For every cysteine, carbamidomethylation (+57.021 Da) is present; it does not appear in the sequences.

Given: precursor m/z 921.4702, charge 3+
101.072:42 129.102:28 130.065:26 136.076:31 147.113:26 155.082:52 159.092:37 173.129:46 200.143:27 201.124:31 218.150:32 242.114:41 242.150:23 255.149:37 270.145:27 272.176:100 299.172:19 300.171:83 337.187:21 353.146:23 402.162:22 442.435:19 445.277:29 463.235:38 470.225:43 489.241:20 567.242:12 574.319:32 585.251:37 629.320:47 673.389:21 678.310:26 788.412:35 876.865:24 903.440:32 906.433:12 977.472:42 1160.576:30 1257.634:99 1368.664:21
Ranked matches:
#1 WLYLSENALSSLQPGSLDDVENLAK	99%
Modifications: none
Molecular formula: C123H192N30O42
Error: +2.8 ppm
Explained intensity: 78%
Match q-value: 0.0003
Source protein: Chondroadherin (Chad, O55226)
Residues the ladder does not order: W1-L2, L4-N7, L9-Q13, G15-L17, N22-L23
Interpreted peaks:
| m/z | ion |
|---|---|
| 101.072 | Imm-Q |
| 129.102 | y1-H2O |
| 136.076 | Imm-Y |
| 147.113 | y1 |
| 155.082 | internal PG |
| 159.092 | Imm-W |
| 201.124 | y2-NH3 |
| 218.150 | y2 |
| 242.114 | internal PGS |
| 242.150 | internal LQ |
| 272.176 | a2 |
| 299.172 | internal NAL |
| 300.171 | b2 |
| 402.162 | internal SENA |
| 445.277 | y4 |
| 463.235 | b3 |
| 470.225 | internal PGSLD |
| 574.319 | y5 |
| 585.251 | internal PGSLDD |
| 629.320 | y12 2+ |
| 673.389 | y6 |
| 788.412 | y7 |
| 903.440 | y8 |
| 906.433 | b7 |
| 977.472 | b8 |
| 1160.576 | y11 |
| 1257.634 | y12 |
| 1368.664 | y13-NH3 |

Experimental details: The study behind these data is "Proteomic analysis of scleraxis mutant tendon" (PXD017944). Taxonomy: Mus musculus. The sample: material: plantaris tendon; genotype: wild type; treatment: mechanical overload; time: 14 days overload; extract: 4 M guanidine-HCl soluble fraction. The sample was digested using trypsin. Data were collected on Q Exactive.